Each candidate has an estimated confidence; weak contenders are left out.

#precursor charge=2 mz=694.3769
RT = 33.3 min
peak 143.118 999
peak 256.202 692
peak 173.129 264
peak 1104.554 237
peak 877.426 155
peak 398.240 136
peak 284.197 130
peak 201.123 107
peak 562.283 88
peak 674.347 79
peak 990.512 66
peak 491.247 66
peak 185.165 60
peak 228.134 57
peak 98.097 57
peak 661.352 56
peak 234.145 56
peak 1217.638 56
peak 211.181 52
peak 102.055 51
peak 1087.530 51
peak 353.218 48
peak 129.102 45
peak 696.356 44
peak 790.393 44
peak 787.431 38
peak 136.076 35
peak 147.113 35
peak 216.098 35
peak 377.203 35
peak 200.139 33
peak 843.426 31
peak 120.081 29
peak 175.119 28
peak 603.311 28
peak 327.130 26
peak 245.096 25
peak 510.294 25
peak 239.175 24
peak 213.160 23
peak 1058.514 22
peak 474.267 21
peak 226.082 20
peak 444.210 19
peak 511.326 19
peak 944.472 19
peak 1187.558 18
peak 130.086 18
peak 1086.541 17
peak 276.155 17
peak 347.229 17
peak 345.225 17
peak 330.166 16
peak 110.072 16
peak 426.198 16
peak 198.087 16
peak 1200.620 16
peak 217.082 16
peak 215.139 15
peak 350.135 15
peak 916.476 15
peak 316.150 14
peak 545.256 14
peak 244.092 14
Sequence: (+57.02)-LLNLSEVANTEK
Match probability: 80%
Neutral mass: 1386.739 Da
Annotation:
y1 +K 147.113
y2 +E 276.155
y3 +T 377.203
y4 +N 491.247
y5 +A 562.283
y6 +V 661.352
y7 +E 790.393
y8 +S 877.426
y9 +L 990.512
y10 +N 1104.554
y11 +L 1217.638
b2 +(+57.02)-LL 284.197
b3 +N 398.240
b4 +L 511.326
y1-H2O 129.102
y1-NH3 130.086
y5-NH3 545.256
y10-H2O 1086.541
y10-NH3 1087.530
y11-NH3 1200.620
a1 143.118
a2 256.202
int. LS-CO 173.129
int. NT-H2O 198.087
int. LN-CO 200.139
int. LS 201.123
int. NT 216.098
int. SE 217.082
int. LN 228.134
int. SEV 316.150
int. LSE 330.166
int. NLSE 444.210
E immonium 102.055

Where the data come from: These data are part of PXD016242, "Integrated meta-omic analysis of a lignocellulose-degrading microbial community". Digestion: trypsin. Mass spectrometer Q Exactive, fragmentation HCD.